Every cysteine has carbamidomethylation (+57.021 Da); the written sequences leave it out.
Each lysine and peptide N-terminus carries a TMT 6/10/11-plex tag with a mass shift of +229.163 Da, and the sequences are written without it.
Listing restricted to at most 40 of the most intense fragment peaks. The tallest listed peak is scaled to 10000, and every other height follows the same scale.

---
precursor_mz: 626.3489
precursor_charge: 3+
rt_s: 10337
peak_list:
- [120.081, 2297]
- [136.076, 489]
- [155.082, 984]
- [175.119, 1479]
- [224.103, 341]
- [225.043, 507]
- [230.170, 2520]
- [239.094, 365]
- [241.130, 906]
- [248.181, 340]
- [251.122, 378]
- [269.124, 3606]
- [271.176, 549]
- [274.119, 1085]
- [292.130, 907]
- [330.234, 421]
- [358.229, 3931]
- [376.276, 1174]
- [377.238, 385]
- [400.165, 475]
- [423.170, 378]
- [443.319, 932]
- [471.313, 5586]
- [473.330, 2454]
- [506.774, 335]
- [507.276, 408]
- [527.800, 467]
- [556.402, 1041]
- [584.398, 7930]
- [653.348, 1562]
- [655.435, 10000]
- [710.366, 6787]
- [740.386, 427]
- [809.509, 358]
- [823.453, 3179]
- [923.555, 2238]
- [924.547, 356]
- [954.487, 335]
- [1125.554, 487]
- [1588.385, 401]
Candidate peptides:
  QLLAPGNMLGSFMIR (prob. 99%)
PTMs: only the fixed ones; Chemical formula: C81[13C]4H142N21[15N]O21S2; Explained intensity: 86%; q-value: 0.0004; Protein match: Tyrosine-protein kinase HCK (HCK, P08631); Residues: 157-171; Organism: Homo sapiens; Measured neutral mass: 1876.025 Da; Order not shown by the fragments: S11-I14
Interpreted peaks: 175.119 is y1; 653.348 is y5; 710.366 is y6; 823.453 is y7; 954.487 is y8; 1125.554 is y10; 507.276 is y14 3+; 358.229 is b1; 471.313 is b2; 584.398 is b3; 655.435 is b4; 809.509 is b6; 923.555 is b7; 271.176 is y2-NH3; 330.234 is a1; 443.319 is a2; 556.402 is a3; 155.082 is internal PG; 269.124 is internal PGN; 274.119 is internal GSF-H2O; 292.130 is internal GSF; 400.165 is internal PGNM; 423.170 is internal GSFM; 120.081 is imm. F; 230.170 is intact tag

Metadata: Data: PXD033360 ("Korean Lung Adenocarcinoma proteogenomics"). The material is from Homo sapiens. The sample: material: lung tissue; clinical group: never-smoker lung adenocarcinoma without EGFR or ALK alteration; extract: tryptic peptides, high-pH reversed-phase fraction, global proteome; fraction: 6. Digestion: trypsin. Spectra were recorded on Q Exactive using HCD fragmentation.